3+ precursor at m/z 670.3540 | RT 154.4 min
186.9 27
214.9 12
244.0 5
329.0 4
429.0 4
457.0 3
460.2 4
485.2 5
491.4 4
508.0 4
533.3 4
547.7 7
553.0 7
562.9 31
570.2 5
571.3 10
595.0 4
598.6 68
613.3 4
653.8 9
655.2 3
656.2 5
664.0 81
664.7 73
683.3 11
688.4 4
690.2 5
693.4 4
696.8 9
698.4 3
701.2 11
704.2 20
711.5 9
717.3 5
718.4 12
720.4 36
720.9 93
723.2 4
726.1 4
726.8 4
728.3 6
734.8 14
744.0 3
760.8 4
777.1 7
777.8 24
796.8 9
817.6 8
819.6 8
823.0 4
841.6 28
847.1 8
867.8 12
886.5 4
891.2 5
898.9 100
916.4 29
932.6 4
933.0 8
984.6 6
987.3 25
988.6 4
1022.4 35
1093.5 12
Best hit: TIIELLMAHAPDSPELMK [0.99]
Formula: C89H149N21O27S2
Theoretical neutral mass: 2008.0373 Da
Matched intensity: 43%
Bond coverage: 10 of 17
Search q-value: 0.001
Measured neutral mass: 2008.040 Da
Stretches of unproven order: T1-I2, E4-L5, P11-D12, P14-K18
Fragment assignments: 214.9 b2 | 562.9 y10^2 | 570.2 b5 | 598.6 y11^2 | 653.8 b12^2 | 664.0 y12^2 | 683.3 b6 | 696.8 b13^2 | 704.2 y6 | 711.5 y13-H2O^2 | 720.4 y13^2 | 841.6 y15^2 | 916.4 y8 | 987.3 y9 | 1022.4 b9 | 1093.5 b10

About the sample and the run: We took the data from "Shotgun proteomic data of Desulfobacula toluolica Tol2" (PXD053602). Derived from Desulfobacula toluolica Tol2. Conditions of this sample: strain: Tol2; material: cells. The peptides result from digestion with trypsin. The peptides were measured on Bruker Daltonics amaZon series. Fragment tolerance: 0.5 m/z.